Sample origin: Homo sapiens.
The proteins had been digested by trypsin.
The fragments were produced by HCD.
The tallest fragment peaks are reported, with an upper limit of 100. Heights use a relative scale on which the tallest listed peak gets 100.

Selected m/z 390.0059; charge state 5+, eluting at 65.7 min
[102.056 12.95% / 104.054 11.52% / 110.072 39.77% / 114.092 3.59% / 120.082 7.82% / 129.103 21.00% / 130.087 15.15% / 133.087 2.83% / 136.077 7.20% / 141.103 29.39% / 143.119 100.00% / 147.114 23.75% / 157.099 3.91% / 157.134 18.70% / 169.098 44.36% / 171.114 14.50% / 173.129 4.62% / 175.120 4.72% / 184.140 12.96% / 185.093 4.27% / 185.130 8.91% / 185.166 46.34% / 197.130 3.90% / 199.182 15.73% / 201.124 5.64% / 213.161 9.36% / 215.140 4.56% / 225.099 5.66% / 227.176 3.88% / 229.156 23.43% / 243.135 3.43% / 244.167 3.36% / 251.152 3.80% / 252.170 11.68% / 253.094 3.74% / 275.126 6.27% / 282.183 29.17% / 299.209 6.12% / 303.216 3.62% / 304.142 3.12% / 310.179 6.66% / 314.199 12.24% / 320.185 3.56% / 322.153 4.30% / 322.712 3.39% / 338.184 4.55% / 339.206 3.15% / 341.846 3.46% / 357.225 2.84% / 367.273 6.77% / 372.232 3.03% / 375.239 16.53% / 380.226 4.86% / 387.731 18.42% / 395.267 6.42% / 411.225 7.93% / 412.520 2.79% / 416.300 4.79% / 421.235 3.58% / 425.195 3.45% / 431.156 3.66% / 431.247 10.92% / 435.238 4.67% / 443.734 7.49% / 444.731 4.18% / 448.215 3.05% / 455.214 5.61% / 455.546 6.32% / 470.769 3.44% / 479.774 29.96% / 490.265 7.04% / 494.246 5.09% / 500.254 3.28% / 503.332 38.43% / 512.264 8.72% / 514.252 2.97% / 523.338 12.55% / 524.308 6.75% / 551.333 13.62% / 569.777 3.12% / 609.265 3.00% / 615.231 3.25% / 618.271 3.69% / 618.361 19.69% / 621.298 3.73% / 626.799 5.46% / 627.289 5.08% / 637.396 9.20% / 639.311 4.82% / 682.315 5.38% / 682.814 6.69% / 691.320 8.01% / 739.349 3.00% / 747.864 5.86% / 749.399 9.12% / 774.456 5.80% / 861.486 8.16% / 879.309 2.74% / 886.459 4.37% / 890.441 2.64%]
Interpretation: GIPALIENDHHMN[Deamidated]SIRK
Confidence: almost certain
Not ruled out: none found
Modifications: deamidation on N13
Molecular formula: C83H136N26O26S
Precursor error: +4.7 ppm
Organism: Homo sapiens
Observed mass: 1944.993 Da
Order not fixed by the main ion series: G1-I2, P3-A4
Fragment matches:
147.114 y1
303.216 y2
416.300 y3
503.332 y4
252.170 y4^2
618.361 y5
749.399 y6
886.459 y7
443.734 y7^2
512.264 y8^2
341.846 y8^3
569.777 y9^2
626.799 y10^2
691.320 y11^2
747.864 y12^2
171.114 b2
339.206 b4
129.103 y1-H2O
130.087 y1-NH3
682.315 y11-H2O^2
682.814 y11-NH3^2
739.349 y12-NH3^2
143.119 a2
282.183 int IPA
357.225 int SIR
395.267 int IPAL
524.308 int PALIE
102.056 E immonium
104.054 M immonium
110.072 H immonium